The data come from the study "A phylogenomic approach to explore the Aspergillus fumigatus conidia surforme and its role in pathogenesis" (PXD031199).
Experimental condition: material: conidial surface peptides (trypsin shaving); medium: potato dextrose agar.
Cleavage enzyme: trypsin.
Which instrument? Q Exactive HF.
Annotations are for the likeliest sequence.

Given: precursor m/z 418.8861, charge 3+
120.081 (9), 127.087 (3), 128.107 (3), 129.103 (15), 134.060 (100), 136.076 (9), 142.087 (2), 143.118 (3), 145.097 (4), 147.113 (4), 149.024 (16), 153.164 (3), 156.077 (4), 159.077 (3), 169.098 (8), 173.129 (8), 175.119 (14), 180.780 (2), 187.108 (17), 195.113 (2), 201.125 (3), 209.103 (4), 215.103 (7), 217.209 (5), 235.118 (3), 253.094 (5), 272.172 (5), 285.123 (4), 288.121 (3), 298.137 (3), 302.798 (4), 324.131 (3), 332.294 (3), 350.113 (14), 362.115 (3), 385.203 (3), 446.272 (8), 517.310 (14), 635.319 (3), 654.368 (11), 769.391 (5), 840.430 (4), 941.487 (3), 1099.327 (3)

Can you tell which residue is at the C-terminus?
R (arginine).

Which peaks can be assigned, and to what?
y1 +R (175.12); y4 +TVA (446.27); y5 +A (517.31); y6 +H (654.37); y7 +D (769.39); y7²⁺ (385.20); y8 +A (840.43); y9 +T (941.49); b2 +VD (215.10); a2 (187.11); TAD internal (288.12); ADH internal (324.13)

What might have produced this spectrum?
VDVTADHATVAR, 99%